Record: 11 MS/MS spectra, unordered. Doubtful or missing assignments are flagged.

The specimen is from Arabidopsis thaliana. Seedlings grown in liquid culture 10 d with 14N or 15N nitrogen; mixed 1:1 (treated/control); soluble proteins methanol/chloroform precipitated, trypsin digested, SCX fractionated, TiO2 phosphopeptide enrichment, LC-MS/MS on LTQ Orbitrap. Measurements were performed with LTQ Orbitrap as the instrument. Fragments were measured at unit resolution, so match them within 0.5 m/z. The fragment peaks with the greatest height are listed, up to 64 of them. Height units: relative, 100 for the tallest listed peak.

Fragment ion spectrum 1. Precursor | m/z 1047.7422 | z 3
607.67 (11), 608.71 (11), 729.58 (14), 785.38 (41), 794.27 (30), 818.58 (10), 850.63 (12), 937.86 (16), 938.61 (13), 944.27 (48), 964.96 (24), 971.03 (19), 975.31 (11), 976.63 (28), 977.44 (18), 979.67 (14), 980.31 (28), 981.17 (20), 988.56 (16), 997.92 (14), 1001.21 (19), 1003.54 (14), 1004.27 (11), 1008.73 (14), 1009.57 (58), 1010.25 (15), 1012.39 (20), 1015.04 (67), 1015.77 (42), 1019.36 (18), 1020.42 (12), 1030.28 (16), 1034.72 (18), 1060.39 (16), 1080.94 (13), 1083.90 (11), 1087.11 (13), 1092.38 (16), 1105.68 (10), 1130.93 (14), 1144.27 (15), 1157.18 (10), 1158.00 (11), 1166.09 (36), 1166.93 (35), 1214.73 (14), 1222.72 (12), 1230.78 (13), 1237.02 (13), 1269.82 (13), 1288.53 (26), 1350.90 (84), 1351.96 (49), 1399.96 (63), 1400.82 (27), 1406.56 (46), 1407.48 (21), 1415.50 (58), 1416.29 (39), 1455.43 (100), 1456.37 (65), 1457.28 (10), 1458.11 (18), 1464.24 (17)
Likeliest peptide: none found

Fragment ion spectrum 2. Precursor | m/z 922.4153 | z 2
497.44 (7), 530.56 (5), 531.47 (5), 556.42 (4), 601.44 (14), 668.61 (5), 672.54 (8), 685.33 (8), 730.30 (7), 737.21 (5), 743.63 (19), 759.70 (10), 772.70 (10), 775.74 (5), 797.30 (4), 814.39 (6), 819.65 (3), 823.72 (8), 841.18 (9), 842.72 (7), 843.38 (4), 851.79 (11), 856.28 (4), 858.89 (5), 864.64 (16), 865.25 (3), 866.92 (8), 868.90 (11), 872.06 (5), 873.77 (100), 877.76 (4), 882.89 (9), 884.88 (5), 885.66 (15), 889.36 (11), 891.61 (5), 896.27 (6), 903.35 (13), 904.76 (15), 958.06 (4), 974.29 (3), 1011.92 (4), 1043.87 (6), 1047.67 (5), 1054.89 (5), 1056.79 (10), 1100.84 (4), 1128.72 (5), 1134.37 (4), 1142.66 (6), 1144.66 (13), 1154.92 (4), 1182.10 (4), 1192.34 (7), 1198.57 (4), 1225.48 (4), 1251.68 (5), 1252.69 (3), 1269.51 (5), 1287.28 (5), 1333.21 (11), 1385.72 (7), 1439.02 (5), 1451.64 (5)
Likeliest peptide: TS[+79.9663]DGATSTSAAAAAAAAAAAR - 35%; alternatively TSDGATS[+79.9663]TSAAAAAAAAAAAR - 30%; alternatively TSDGAT[+79.9663]STSAAAAAAAAAAAR - 15%; alternatively T[+79.9663]SDGATSTSAAAAAAAAAAAR - 10%
The site of the modification is ambiguous.
Organism: Arabidopsis thaliana
Assigned peaks for the first candidate: 530.56 y6, 601.44 y7, 672.54 y8, 743.63 y9, 872.06 y20++, 873.77 p-H3PO4++, 885.66 y11, 1144.66 y14, 1385.72 b16

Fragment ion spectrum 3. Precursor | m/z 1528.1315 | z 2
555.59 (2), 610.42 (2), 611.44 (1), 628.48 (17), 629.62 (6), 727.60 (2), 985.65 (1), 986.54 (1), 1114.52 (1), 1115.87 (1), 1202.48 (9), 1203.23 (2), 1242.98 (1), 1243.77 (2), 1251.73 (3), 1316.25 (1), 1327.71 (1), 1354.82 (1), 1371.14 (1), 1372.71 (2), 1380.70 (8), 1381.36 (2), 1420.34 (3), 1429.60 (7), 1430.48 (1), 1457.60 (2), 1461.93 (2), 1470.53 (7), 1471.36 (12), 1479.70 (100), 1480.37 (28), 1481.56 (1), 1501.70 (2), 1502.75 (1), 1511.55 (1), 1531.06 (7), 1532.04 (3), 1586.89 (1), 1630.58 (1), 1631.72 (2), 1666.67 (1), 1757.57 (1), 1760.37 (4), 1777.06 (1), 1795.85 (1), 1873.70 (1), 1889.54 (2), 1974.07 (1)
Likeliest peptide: unknown

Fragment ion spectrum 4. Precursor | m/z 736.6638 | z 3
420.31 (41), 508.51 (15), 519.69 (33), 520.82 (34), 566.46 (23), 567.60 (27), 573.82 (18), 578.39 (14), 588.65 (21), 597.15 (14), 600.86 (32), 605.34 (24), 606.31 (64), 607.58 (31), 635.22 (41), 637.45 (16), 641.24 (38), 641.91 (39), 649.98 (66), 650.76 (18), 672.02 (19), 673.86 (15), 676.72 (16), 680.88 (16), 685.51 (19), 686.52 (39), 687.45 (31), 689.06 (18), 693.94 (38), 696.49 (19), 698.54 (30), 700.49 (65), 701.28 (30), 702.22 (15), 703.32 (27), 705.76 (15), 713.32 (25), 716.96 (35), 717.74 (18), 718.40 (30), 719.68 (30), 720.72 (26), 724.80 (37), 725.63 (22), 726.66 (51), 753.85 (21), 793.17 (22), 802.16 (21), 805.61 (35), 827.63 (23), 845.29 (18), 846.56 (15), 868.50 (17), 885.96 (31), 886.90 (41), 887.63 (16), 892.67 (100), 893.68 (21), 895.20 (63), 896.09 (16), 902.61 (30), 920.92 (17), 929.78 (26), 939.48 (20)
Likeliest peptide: no reliable match

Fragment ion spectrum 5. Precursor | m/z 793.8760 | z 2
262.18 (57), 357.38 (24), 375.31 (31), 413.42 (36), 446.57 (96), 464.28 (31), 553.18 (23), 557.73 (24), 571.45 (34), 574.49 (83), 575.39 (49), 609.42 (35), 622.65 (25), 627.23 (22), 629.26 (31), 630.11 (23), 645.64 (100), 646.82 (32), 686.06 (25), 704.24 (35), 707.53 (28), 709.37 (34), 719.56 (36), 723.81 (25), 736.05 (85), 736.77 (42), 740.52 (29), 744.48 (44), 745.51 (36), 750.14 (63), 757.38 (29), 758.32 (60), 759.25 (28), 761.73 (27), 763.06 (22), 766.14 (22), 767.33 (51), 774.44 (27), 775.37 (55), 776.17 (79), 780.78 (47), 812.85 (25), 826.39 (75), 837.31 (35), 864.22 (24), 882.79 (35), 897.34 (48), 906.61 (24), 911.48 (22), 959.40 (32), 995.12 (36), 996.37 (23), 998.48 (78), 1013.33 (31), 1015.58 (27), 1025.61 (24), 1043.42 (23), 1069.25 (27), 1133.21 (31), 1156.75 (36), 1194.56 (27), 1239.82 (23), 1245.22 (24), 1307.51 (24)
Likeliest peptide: ESITSASS[+79.9663]VAQALSR - 60%; alternatively ESITSAS[+79.9663]SVAQALSR - 35%
The site of the modification is ambiguous.
Organism: Arabidopsis thaliana
Assigned peaks for the first candidate: 262.18 y2, 357.38 y3-H2O, 375.31 y3, 413.42 b4-H2O, 446.57 y4, 571.45 b6-H2O, 574.49 y5, 645.64 y6, 646.82 y6 M+1, 686.06 y13++, 744.48 y7, 911.48 y8, 998.48 y9, 1156.75 y11, 1194.56 b12-H2O

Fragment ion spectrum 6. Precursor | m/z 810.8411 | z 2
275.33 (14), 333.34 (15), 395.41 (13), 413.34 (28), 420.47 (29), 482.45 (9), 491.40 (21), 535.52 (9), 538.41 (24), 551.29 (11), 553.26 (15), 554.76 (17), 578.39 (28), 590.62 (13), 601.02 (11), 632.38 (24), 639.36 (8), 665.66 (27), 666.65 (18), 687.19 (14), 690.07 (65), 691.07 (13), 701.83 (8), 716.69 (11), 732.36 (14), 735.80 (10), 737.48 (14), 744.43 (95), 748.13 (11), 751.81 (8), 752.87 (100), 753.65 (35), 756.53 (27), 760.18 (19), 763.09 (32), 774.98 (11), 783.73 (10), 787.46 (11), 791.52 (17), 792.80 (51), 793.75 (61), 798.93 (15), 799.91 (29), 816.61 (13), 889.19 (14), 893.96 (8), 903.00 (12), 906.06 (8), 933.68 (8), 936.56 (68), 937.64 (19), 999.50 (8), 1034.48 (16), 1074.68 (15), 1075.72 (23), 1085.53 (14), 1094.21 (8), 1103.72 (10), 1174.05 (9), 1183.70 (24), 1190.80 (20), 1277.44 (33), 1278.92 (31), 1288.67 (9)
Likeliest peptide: ELTSSS[+79.9663]PSSSSASASR - 75%; alternatively ELTSS[+79.9663]SPSSSSASASR - 15%
The site of the modification is ambiguous.
Organism: Arabidopsis thaliana
Assigned peaks for the first candidate: 333.34 y3, 413.34 b4-H2O, 420.47 y4 or y9++, 491.40 y5, 578.39 y6, 639.36 y13++, 665.66 y7, 690.07 y14++, 936.56 y10, 937.64 y10 M+1, 1085.53 y11-H2O, 1103.72 y11 or b12-H3PO4, 1183.70 b12-H2O, 1190.80 y12 or b13-H3PO4, 1277.44 y13, 1288.67 b13

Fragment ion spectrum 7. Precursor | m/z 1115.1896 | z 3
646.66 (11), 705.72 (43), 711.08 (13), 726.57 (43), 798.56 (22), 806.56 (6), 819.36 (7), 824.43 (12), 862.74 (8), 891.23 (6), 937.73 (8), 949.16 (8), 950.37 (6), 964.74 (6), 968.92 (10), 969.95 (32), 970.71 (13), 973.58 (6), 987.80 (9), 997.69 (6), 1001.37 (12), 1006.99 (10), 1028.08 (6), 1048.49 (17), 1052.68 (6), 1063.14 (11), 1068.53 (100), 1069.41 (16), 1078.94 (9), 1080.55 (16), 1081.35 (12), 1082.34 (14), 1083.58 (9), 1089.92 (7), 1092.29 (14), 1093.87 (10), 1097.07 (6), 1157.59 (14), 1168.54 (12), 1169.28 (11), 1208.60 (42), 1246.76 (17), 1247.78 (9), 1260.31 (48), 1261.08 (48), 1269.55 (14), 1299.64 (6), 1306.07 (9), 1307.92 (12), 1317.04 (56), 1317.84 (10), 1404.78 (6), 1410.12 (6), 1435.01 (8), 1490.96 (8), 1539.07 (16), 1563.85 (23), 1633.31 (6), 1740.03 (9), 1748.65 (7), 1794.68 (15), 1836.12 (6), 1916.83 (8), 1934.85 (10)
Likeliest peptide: not identified

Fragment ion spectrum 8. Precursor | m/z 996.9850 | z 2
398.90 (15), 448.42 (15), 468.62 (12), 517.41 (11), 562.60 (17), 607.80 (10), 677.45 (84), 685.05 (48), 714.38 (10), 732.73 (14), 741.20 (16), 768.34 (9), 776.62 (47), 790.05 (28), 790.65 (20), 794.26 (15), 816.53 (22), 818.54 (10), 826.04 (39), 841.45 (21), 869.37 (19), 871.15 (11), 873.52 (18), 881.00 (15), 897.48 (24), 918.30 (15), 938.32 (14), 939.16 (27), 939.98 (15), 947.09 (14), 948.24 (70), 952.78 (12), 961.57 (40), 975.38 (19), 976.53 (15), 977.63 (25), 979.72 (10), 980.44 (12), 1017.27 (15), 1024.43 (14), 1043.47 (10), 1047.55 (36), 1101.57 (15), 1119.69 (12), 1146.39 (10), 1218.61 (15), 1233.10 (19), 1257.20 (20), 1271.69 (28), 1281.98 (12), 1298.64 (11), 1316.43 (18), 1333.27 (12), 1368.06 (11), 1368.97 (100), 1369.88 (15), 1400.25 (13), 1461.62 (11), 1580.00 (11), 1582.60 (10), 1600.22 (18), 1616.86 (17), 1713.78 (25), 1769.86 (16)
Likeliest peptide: TLEAPLPGSLS[+79.9663]AVN[+0.9840]NATTR - 40%; alternatively TLEAPLPGS[+79.9663]LSAVN[+0.9840]NATTR - 40%; alternatively TLEAPLPGS[+79.9663]LSAVNN[+0.9840]ATTR - 20%
The site of the modification is ambiguous.
Organism: Arabidopsis thaliana
Assigned peaks for the first candidate: 448.42 y4, 562.60 y5, 677.45 y6, 685.05 y13++, 776.62 y7, 790.05 y15++, 948.24 p-H3PO4++, 961.57 b10-H2O, 979.72 b10, 1119.69 b12-H3PO4, 1271.69 y12, 1298.64 b13-H2O, 1368.97 y13, 1369.88 y13 M+1, 1616.86 b16

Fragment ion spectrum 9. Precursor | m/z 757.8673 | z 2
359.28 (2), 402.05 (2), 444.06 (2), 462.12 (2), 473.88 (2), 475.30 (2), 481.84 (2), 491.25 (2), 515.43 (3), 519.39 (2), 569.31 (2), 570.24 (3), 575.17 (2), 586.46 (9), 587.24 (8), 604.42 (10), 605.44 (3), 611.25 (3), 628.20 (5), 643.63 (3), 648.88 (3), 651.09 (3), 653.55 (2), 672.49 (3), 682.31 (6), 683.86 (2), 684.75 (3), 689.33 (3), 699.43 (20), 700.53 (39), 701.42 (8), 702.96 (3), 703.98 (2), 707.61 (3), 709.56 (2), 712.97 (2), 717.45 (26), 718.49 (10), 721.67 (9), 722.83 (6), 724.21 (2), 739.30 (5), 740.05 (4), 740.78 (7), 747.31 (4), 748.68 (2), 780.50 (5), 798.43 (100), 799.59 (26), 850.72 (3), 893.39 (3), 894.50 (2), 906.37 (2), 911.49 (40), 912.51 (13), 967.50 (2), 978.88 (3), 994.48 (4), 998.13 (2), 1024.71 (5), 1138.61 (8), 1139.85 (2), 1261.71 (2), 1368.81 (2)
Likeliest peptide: AASFNIIPSS[+79.9663]TGAAK - 40%; alternatively AASFNIIPS[+79.9663]STGAAK - 40%; alternatively AASFNIIPSST[+79.9663]GAAK - 20%
The site of the modification is ambiguous.
Assigned peaks for the first candidate: 359.28 b4-H2O, 491.25 b5, 586.46 b6-H2O, 604.42 b6, 605.44 b6 M+1, 699.43 b7-H2O, 700.53 y8-H3PO4, 717.45 b7, 718.49 b7 M+1, 780.50 y8-H2O, 798.43 y8, 799.59 y8 M+1, 911.49 y9, 912.51 y9 M+1, 1024.71 y10, 1138.61 y11

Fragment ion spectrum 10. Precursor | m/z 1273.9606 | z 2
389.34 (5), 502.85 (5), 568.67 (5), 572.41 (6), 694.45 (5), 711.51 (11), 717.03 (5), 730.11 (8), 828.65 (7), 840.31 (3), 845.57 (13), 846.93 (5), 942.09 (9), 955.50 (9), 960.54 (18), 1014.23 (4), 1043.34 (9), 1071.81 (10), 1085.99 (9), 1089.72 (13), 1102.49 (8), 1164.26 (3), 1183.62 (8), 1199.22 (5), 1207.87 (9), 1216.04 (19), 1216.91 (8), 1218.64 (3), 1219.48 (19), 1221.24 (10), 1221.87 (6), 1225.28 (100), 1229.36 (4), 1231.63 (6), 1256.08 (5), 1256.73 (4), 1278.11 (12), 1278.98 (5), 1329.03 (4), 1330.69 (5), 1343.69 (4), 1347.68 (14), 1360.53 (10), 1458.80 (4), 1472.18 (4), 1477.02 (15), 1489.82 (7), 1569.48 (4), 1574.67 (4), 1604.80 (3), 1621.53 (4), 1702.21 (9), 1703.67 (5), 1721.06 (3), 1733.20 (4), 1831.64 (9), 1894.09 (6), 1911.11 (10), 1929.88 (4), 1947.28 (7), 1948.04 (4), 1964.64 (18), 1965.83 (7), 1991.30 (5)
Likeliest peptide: NDAS[+79.9663]DDEDEEEEEDEDVINQK - 99%
Modifications: phosphorylation on S4
Calculated monoisotopic mass: 2545.8977 Da
Intensity explained: 47%
Assigned peaks: 389.34 y3, 845.57 y7, 942.09 b8, 960.54 y8, 1043.34 a9, 1089.72 y9, 1102.49 b10-H3PO4, 1218.64 y10, 1225.28 p-H3PO4++, 1231.63 b11-H3PO4, 1330.69 y11-NH3, 1347.68 y11, 1360.53 b12-H3PO4, 1458.80 y12-H2O, 1569.48 b13-H2O, 1604.80 b14-H3PO4, 1703.67 y14-NH3, 1831.64 b15, 1964.64 y16, 1965.83 y16 M+1

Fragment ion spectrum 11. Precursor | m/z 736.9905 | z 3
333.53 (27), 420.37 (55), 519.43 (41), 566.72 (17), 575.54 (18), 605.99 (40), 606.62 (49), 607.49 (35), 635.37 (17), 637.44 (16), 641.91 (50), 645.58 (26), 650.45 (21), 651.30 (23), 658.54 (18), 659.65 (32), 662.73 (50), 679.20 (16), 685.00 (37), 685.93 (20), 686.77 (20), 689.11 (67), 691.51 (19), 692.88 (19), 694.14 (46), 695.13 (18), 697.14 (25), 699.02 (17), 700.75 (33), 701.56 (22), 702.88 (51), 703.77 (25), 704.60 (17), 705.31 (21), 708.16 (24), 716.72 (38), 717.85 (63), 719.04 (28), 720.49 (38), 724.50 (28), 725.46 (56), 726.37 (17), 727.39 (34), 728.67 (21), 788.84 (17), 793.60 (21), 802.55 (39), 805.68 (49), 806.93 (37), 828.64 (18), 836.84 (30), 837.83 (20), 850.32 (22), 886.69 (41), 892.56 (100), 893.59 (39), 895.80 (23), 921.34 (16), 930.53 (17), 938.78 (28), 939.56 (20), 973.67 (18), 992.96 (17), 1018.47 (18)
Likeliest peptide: unassigned